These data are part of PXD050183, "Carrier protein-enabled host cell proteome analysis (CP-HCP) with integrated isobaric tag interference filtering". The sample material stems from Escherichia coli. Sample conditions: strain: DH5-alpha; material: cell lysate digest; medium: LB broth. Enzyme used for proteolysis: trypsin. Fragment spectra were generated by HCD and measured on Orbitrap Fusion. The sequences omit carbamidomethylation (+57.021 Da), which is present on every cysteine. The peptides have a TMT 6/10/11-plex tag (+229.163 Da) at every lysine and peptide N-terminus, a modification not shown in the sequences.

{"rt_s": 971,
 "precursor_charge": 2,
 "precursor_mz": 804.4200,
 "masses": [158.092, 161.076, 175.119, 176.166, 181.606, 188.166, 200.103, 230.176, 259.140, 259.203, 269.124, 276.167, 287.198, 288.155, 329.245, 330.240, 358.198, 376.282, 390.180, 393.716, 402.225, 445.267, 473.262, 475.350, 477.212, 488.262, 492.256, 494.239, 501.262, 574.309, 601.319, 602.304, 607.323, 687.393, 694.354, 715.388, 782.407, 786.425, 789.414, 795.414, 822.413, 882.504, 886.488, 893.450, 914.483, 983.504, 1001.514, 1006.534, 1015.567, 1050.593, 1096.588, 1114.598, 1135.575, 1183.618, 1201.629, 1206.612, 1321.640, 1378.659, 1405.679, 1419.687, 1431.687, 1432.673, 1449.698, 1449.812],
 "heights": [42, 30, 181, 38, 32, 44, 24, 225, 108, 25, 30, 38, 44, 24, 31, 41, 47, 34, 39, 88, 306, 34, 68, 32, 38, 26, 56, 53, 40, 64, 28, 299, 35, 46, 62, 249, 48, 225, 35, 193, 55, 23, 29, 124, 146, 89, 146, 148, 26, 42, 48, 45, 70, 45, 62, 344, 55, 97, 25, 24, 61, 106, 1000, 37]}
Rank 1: GDAELAQSISMTR
Probability: 99%
Mods: only the fixed ones
Monoisotopic mass: 1606.8188 Da
Error: +4.2 ppm
Protein's organism: Escherichia coli
Measured neutral mass: 1606.825 Da
Assignments:
175.119 → y1
276.167 → y2
494.239 → y4
607.323 → y5
694.354 → y6
822.413 → y7
893.450 → y8
1006.534 → y9
1135.575 → y10
1206.612 → y11
1321.640 → y12
473.262 → b3
602.304 → b4
715.388 → b5
786.425 → b6
914.483 → b7
1001.514 → b8
1114.598 → b9
1201.629 → b10
158.092 → y1-NH3
259.140 → y2-NH3
390.180 → y3-NH3
477.212 → y4-NH3
983.504 → b8-H2O
1096.588 → b9-H2O
1183.618 → b10-H2O
445.267 → a3
886.488 → a7
795.414 → precursor-H2O²⁺
200.103 → int AQ
288.155 → int SIS